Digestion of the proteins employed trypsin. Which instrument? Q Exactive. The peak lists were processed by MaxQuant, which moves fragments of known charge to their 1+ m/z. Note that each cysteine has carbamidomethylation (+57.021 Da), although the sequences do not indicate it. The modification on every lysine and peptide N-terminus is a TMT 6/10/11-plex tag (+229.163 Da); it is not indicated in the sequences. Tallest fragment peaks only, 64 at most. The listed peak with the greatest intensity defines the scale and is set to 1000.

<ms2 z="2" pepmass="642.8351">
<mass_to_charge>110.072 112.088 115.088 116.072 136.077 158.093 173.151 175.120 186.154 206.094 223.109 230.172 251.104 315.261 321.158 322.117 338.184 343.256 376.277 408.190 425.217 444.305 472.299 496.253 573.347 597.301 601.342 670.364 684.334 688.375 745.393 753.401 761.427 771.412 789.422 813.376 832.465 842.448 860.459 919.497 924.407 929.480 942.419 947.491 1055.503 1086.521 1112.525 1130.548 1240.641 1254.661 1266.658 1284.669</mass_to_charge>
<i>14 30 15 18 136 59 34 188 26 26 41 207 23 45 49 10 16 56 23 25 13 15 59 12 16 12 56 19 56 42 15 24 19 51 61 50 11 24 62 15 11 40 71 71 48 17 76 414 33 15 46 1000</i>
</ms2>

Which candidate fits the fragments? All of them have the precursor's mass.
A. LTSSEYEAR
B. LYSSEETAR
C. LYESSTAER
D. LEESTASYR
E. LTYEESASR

Answer: D
Matched b and y ions per candidate: 4 for A, 3 for B, 3 for C, 15 for D and 4 for E.

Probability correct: 99%
Annotation:
1284.669 parent
230.172 intact tag
175.120 y1
136.077 immonium Y
942.419 y8
947.491 b7
860.459 b6
789.422 b5
472.299 b2
158.093 y1-NH3
343.256 b1
684.334 y6
601.342 b3
771.412 b5-H2O
813.376 y7
321.158 y2-NH3
315.261 a1
688.375 b4
929.480 b7-H2O
112.088 immonium R-NH3
408.190 y3-NH3
842.448 b6-H2O
670.364 b4-H2O
761.427 a5
338.184 y2
573.347 a3
444.305 a2
919.497 a7
425.217 y3
496.253 y4
597.301 y5
832.465 a6
924.407 y8-H2O